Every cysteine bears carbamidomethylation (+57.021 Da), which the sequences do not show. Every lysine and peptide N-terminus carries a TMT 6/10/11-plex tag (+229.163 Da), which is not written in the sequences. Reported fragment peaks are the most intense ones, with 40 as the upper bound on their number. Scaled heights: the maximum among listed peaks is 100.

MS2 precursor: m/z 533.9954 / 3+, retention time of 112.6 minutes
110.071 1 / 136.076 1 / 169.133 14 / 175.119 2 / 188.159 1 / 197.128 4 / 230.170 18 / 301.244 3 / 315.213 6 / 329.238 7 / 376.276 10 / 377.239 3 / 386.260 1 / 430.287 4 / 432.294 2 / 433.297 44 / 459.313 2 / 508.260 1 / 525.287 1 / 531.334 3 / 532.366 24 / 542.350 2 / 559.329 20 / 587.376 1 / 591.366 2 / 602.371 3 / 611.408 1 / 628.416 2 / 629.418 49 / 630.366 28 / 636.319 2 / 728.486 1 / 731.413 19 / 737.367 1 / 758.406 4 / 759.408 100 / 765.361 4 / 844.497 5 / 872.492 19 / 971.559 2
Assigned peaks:
376.28: y1 +K
433.30: y2 +G
532.37: y3 +V
629.42: y4 +P
315.21: y4++
728.49: y5 +V
329.24: b1 +V
430.29: b2 +T
559.33: b3 +E
630.37: b4 +A
759.41: b5 +E
872.49: b6 +I
971.56: b7 +V
611.41: y4-H2O
301.24: a1
531.33: a3
602.37: a4
731.41: a5
844.50: a6
169.13: internal VP-CO
197.13: internal VP
230.17: cleaved tag
First choice: VTEAEIVPVGK (confidence 99%)
PTMs: only the fixed ones
Explained intensity: 92%
Bonds covered: 10 of 10
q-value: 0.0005
Order taken from the database: none

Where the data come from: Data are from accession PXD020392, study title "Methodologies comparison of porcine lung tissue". The sample material stems from Sus scrofa domesticus. Experimental condition: material: lung tissue; tmt mix: control and hydrogen sulfide inhalation lung samples; fraction: fraction 4. Digestion: trypsin. The measurements used Orbitrap Fusion Lumos as the mass spectrometer and HCD for fragmentation.